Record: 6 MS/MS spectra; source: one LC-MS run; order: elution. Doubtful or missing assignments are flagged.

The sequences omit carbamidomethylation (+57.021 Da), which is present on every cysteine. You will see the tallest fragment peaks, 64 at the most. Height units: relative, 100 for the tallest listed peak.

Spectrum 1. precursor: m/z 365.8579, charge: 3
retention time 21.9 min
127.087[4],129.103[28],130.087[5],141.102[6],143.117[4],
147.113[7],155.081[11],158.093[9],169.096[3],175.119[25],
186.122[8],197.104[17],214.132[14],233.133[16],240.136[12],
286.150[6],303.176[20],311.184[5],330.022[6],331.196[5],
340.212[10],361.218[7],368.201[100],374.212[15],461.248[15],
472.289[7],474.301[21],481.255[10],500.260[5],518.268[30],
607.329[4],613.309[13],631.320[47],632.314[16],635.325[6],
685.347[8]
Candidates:
1. GRPGPP[Oxidation]GSAGAR - 75%
2. another sequence or form - 25%
Labelled peaks:
ion	m/z
y1	175.119
y3	303.176
y4	374.212
y5	461.248
y6	518.268
y7	631.320
b2	214.132
b3	311.184
b4	368.201
b5 2+	233.133
b7	635.325
y1-NH3	158.093
y3-NH3	286.150
y6-H2O	500.260
y7-H2O	613.309
b2-NH3	197.104
a7	607.329
PG-CO internal	127.087
PG internal	155.081

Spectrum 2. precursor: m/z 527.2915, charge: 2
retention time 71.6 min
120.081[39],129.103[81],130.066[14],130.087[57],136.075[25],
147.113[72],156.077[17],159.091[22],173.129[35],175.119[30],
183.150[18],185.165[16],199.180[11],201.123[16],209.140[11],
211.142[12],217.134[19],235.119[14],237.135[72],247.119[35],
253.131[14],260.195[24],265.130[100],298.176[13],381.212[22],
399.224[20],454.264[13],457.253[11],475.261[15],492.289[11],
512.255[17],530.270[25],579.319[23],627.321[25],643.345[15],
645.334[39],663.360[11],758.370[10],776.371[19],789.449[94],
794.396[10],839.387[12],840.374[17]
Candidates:
1. [Formyl]-VHPISTMIK - 90%
Modifications: formylation on the N-terminus; Elemental formula: C47H80N12O13S; Share of listed intensity explained: 66%; Backbone bonds with an ion: 5 of 8; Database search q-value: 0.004
Labelled peaks:
ion	m/z
y1	147.113
y2	260.195
y4	492.289
y5	579.319
y7	789.449
b2	265.130
b4	475.261
b7	794.396
y1-H2O	129.103
y1-NH3	130.087
b2-H2O	247.119
b4-H2O	457.253
b6-H2O	645.334
b7-H2O	776.371
a2	237.135
IS-CO internal	173.129
IS internal	201.123
HP internal	235.119
PIS internal	298.176
PIST internal	399.224
PISTMI internal	643.345

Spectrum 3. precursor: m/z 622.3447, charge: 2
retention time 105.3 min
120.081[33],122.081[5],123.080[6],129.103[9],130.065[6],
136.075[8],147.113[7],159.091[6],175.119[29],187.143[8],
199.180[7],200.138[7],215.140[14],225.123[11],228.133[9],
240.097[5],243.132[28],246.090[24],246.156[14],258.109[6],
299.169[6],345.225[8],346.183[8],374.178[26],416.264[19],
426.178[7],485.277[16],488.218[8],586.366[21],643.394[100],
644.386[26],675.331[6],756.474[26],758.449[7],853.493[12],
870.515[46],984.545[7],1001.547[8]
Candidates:
1. [Formyl]-TLMNLGGLAVAR - 90%
Modifications: formylation on the N-terminus; Elemental formula: C53H94N16O16S; Share of listed intensity explained: 72%; Backbone bonds with an ion: 9 of 11; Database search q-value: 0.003; Protein: Transgelin-2 (Tagln2, Q5XFX0); Protein positions: 128-139
Labelled peaks:
ion	m/z
y1	175.119
y2	246.156
y3	345.225
y4	416.264
y6	586.366
y7	643.394
y8	756.474
y9	870.515
y10	1001.547
b2	243.132
b3	374.178
b4	488.218
y9-NH3	853.493
y10-NH3	984.545
b2-H2O	225.123
a2	215.140
a3	346.183
NL-CO internal	200.138
NL internal	228.133
MN internal	246.090
GGLA internal	299.169

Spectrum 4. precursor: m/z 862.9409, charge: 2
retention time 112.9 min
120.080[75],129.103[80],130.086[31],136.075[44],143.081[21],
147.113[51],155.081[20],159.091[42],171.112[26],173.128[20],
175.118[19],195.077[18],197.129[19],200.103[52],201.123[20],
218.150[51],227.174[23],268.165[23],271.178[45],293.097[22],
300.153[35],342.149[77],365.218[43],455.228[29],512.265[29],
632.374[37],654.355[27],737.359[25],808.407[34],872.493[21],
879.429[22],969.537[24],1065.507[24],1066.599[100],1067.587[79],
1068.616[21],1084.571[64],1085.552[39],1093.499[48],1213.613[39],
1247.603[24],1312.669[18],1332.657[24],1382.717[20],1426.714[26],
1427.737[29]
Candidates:
1. AAGVNVEPFWPGLFAK plus a sodium ion in place of a proton (+21.982 Da), site not determined - 90%
Labelled peaks:
ion	m/z
y1	147.113
y2	218.150
y3	365.218
y6	632.374
y10	1213.613
y11	1312.669
y12	1426.714
b2	143.081
b3	200.103
b10	1093.499
y1-H2O	129.103
y1-NH3	130.086
y2-NH3	201.123
a10	1065.507
PGL internal	268.165
immonium F	120.080
immonium W	159.091

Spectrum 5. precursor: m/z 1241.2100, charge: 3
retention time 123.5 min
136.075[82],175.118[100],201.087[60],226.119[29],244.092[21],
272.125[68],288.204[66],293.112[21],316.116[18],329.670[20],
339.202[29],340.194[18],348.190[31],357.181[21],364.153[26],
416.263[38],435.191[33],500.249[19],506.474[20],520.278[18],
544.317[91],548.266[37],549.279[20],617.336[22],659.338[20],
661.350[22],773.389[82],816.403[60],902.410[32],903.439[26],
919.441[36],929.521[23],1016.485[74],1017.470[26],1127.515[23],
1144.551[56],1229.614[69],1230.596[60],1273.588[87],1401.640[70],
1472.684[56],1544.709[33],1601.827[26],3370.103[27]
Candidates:
1. AEAYLIEEMYDEAIQDYEAAQEQNENDQQIR as its M+2 isotope - 80%
2. AEAYLIEEMYDEAIQ[Deamidated]DYEAAQEQNENDQQIR as its M+1 isotope - 20%
The extra dalton could be deamidation or an isotope peak.
Protein: DnaJ homolog subfamily C member 3 (Dnajc3, Q9R0T3); Protein positions: 347-377
Labelled peaks (first sequence):
ion	m/z
y1	175.118
y2	288.204
y3	416.263
y4	544.317
y5	659.338
y6	773.389
y8	1016.485
y9	1144.551
y10	1273.588
y11	1401.640
y12	1472.684
b2	201.087
b3	272.125
b4	435.191
b5	548.266
b6	661.350
b8	919.441
y9-NH3	1127.515
a5	520.278
QD internal	244.092
YE internal	293.112
DEA internal	316.116
IQD internal	357.181
EAY internal	364.153
immonium Y	136.075

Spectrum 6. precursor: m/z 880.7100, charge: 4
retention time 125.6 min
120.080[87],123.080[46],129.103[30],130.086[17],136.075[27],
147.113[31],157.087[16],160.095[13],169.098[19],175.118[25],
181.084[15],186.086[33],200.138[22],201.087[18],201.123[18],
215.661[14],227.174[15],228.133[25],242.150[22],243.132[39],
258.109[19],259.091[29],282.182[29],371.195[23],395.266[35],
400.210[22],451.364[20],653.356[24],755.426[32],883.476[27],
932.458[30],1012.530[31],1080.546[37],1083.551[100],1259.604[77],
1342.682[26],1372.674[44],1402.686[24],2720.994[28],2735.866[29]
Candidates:
1. KAAELEIQEALGQLEEPALLISCAGATDHLLSK as its M+1 isotope - 55%
2. KAAELEIQEALGQ[Deamidated]LEEPALLISCAGATDHLLSK - 35%
The extra dalton could be deamidation or an isotope peak.
Protein: Huntingtin interacting protein 1 (Hip1, A0ABK0LGQ7); Protein positions: 640-672
Labelled peaks (first sequence):
ion	m/z
y1	147.113
y12	1259.604
y13	1372.674
b2	200.138
b7	755.426
b8	883.476
b9	1012.530
b10	1083.551
y1-H2O	129.103
y1-NH3	130.086
ALG internal	242.150
PAL internal	282.182
PALL internal	395.266

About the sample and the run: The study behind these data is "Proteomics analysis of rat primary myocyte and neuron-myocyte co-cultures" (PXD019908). This one is from Rattus norvegicus. The protease here was trypsin. The instrument was Q Exactive.